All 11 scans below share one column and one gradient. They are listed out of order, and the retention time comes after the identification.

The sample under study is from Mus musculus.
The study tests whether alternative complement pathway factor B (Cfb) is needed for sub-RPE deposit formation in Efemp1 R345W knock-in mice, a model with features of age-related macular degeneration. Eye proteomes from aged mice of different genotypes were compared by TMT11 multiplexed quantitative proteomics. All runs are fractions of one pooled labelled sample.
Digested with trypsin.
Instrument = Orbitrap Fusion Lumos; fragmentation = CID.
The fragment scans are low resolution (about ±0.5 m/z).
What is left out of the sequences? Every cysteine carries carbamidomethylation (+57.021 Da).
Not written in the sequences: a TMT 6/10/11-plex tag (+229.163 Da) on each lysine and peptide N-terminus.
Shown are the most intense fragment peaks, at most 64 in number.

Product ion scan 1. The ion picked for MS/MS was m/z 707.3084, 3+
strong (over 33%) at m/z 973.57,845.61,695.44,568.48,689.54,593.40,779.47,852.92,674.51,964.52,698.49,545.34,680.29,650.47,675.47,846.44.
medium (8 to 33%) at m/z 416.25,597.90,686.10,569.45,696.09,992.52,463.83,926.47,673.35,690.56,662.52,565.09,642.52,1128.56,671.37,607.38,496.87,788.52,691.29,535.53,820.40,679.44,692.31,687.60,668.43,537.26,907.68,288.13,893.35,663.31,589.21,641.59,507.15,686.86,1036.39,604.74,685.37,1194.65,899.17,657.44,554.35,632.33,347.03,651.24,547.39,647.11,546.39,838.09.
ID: DTFGEM(ox)SDGDM(ox)QEQLR (99%)
Peak identities:
288.13  y2
416.25  y3
545.34  y4
673.35  y5
820.40  y6
992.52  y8
496.87  y8++
554.35  y9++
1194.65  y10
597.90  y10++
671.37  y11++
838.09  y14++
650.47  b4
779.47  b5
926.47  b6
1128.56  b8
565.09  b8++
788.52  b12++
852.92  b13++
973.57  b15++
632.33  b4-H2O
964.52  b15-H2O++
593.40  b3 or b9++
546.39  y4 isotope
Recorded at 70.7 min

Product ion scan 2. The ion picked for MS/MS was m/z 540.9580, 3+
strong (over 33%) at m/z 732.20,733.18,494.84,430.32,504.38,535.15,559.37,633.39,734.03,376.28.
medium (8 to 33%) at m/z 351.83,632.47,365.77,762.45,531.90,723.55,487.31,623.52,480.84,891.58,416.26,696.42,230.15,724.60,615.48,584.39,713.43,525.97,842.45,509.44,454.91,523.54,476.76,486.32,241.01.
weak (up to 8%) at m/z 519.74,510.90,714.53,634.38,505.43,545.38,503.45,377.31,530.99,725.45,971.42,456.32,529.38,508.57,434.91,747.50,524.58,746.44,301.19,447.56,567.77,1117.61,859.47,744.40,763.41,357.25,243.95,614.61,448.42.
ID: RSQEEEEQK (99%)
Peak identities:
376.28  y1
504.38  y2
633.39  y3
762.45  y4
891.58  y5
510.90  y6++
301.19  b3++
365.77  b4++
859.47  b5
430.32  b5++
494.84  b6++
1117.61  b7
559.37  b7++
623.52  b8++
487.31  y2-NH3
615.48  y3-H2O
744.40  y4-H2O
456.32  b2-NH3
584.39  b3-NH3
713.43  b4-NH3
842.45  b5-NH3
535.15  p-H2O+++
377.31  y1 isotope
505.43  y2 isotope
634.38  y3 isotope
714.53  b4-NH3 isotope
763.41  y4 isotope
Recorded at 11.2 min

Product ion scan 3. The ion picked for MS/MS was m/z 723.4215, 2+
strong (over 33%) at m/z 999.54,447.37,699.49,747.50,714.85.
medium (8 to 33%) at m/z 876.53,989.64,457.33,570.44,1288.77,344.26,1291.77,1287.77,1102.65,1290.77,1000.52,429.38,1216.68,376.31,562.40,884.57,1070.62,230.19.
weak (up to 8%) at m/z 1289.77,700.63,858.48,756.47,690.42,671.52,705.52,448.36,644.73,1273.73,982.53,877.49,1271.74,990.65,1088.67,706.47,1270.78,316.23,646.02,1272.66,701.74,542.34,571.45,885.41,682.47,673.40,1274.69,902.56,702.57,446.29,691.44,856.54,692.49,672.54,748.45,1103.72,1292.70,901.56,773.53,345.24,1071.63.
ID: NLLEGQDAK (99%)
Peak identities:
376.31  y1
447.37  y2
562.40  y3
690.42  y4
747.50  y5
876.53  y6
989.64  y7
1102.65  y8
344.26  b1
457.33  b2
570.44  b3
699.49  b4
756.47  b5
884.57  b6
999.54  b7
1070.62  b8
673.40  y4-NH3
858.48  y6-H2O
682.47  b4-NH3
982.53  b7-NH3
316.23  a1
671.52  a4
856.54  a6
429.38  a2 or y2-H2O
714.85  p-H2O++
448.36  y2 isotope
571.45  b3 isotope
691.44  y4 isotope
700.63  b4 isotope
748.45  y5 isotope
877.49  y6 isotope
885.41  b6 isotope
990.65  y7 isotope
1000.52  b7 isotope
1071.63  b8 isotope
1103.72  y8 isotope
Recorded at 89.5 min

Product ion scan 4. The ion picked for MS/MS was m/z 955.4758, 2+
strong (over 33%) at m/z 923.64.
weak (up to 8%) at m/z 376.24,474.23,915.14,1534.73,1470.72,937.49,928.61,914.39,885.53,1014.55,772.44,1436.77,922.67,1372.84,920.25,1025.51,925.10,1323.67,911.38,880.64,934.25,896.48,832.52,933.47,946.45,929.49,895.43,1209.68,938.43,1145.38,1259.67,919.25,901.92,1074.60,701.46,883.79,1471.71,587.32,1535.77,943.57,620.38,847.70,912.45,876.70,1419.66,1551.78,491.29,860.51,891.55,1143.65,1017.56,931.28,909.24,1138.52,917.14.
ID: EDINAIEM(ox)EEDK (99%)
Peak identities:
376.24  y1
1025.51  y6
1436.77  y10
474.23  b2
772.44  b5
885.53  b6
1014.55  b7
Recorded at 109.9 min

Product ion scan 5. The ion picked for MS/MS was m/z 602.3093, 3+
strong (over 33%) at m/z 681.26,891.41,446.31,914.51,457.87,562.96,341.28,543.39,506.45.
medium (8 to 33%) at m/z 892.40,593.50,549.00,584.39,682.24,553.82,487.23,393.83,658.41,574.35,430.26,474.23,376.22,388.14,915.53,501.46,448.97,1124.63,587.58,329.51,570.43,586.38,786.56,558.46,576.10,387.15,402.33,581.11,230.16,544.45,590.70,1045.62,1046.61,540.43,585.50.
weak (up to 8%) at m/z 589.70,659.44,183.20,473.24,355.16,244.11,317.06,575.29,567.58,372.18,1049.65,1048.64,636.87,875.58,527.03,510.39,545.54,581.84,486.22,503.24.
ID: TVLDQQPIPM(ox)M(ox)DR (99%)
Peak identities:
681.26  y5
341.28  y5++
891.41  y7
446.31  y7++
510.39  y8++
574.35  y9++
430.26  b2
543.39  b3
658.41  b4
786.56  b5
914.51  b6
457.87  b6++
506.45  b7++
1124.63  b8
562.96  b8++
501.46  y8-H2O++
448.97  b6-H2O++
553.82  b8-H2O++
402.33  a2
544.45  b3 isotope
659.44  b4 isotope
682.24  y5 isotope
892.40  y7 isotope
915.53  b6 isotope
Recorded at 99.1 min

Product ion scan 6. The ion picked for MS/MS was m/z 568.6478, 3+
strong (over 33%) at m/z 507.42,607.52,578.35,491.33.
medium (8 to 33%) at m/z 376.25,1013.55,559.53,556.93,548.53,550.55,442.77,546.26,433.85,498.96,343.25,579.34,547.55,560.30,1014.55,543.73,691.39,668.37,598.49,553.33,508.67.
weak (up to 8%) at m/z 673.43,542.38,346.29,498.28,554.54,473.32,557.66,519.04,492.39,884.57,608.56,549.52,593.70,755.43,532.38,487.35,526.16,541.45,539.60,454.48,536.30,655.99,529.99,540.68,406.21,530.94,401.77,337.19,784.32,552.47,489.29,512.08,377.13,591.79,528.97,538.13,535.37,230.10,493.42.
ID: LPPMSEELSDK (99%)
Peak identities:
376.25  y1
491.33  y2
578.35  y3
691.39  y4
343.25  b1
668.37  b4
755.43  b5
884.57  b6
442.77  b6++
1013.55  b7
507.42  b7++
607.52  b9++
473.32  y2-H2O
673.43  y4-H2O
433.85  b6-H2O++
498.28  b7-H2O++
598.49  b9-H2O++
377.13  y1 isotope
492.39  y2 isotope
579.34  y3 isotope
1014.55  b7 isotope
Recorded at 147.0 min

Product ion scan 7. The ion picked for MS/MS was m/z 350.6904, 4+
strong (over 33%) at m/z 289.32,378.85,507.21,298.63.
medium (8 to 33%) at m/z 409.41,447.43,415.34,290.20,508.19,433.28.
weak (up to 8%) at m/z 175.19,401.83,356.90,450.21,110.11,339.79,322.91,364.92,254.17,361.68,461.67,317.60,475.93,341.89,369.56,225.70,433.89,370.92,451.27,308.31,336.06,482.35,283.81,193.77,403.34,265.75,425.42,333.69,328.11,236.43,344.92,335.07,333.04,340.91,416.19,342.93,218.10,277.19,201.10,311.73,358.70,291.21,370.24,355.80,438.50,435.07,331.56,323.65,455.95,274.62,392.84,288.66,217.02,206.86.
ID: RLVTGHGCDR (99%)
Peak identities:
175.19  y1
450.21  y3
507.21  y4
378.85  b5++
447.43  b6++
298.63  b6+++
409.41  b9+++
433.28  y3-NH3
110.11  H immonium
508.19  y4 isotope
Recorded at 11.2 min

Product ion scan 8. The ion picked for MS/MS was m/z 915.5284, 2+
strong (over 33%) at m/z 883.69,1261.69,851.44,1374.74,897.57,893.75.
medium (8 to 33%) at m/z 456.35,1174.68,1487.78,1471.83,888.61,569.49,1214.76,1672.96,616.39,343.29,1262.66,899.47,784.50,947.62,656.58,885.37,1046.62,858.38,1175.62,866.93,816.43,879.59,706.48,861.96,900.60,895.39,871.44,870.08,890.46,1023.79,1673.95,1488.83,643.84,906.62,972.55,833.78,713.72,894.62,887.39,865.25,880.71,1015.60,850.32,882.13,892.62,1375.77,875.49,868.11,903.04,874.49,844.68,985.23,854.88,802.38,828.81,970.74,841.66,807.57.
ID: LLISGATSLETGVPSR (99%)
Peak identities:
616.39  y6
858.38  y8
1046.62  y10
1174.68  y12
1261.69  y13
1374.74  y14
1487.78  y15
343.29  b1
456.35  b2
569.49  b3
656.58  b4
784.50  b6
972.55  b8
1214.76  b10
1471.83  b13
906.62  p-H2O++
1175.62  y12 isotope
1262.66  y13 isotope
1375.77  y14 isotope
1488.83  y15 isotope
Recorded at 173.4 min

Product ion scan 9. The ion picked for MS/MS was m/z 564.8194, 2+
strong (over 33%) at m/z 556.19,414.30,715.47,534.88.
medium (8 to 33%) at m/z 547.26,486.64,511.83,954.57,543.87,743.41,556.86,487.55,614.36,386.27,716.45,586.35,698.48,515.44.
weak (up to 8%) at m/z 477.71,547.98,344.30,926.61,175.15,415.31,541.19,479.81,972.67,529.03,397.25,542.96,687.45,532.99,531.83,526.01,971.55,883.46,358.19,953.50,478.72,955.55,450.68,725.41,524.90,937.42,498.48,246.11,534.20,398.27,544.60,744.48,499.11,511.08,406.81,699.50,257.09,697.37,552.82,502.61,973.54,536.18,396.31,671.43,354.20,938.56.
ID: REAEPAAR (99%)
Peak identities:
175.15  y1
246.11  y2
414.30  y4
614.36  y6
743.41  y7
386.27  b1
515.44  b2
586.35  b3
715.47  b4
883.46  b6
954.57  b7
397.25  y4-NH3
725.41  y7-H2O
697.37  b4-H2O
698.48  b4-NH3
687.45  a4
926.61  a7
556.19  p-H2O++
415.31  y4 isotope
699.50  b4-NH3 isotope
716.45  b4 isotope
744.48  y7 isotope
955.55  b7 isotope
Recorded at 8.9 min

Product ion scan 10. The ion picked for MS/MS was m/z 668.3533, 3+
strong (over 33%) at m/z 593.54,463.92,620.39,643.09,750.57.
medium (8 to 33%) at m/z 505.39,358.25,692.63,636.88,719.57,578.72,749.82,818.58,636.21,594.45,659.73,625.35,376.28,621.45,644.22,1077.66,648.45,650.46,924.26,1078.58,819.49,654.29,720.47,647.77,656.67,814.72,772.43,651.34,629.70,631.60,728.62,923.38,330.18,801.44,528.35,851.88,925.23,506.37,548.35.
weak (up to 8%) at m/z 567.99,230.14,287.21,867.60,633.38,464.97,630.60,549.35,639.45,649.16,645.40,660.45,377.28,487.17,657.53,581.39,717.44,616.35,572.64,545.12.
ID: ARGEAPDSGDVVDEK (99%)
Peak identities:
376.28  y1
505.39  y2
620.39  y3
719.57  y4
818.58  y5
1077.66  y8
851.88  y14++
463.92  b7++
593.54  b10++
643.09  b11++
692.63  b12++
749.82  b13++
814.72  b14++
625.35  b4-H2O
506.37  y2 isotope
621.45  y3 isotope
720.47  y4 isotope
819.49  y5 isotope
Recorded at 52.3 min

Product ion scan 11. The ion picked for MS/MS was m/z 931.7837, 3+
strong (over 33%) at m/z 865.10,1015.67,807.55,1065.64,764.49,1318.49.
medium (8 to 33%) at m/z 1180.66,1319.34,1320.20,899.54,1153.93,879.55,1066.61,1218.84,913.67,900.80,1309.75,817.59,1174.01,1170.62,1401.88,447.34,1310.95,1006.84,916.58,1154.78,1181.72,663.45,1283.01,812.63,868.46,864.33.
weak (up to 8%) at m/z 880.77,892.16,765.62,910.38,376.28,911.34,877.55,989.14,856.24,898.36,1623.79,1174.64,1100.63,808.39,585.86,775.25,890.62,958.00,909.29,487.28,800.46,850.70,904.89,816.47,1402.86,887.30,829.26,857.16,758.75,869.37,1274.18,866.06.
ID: QESSRPGAQPSSGDDWDTSEAK (99%)
Peak identities:
376.28  y1
447.34  y2
663.45  y4
764.49  y5
879.55  y6
1065.64  y7
1180.66  y8
1623.79  y13
812.63  y13++
989.14  y17++
1153.93  y20++
1218.84  y21++
487.28  b2
817.59  b5
1170.62  b9
585.86  b9++
807.55  b14++
865.10  b15++
958.00  b16++
1015.67  b17++
1174.01  b20++
800.46  b5-NH3
1100.63  b19-H2O++
1006.84  b17-H2O++ or b17-NH3++
765.62  y5 isotope
1066.61  y7 isotope
1181.72  y8 isotope
Recorded at 61.8 min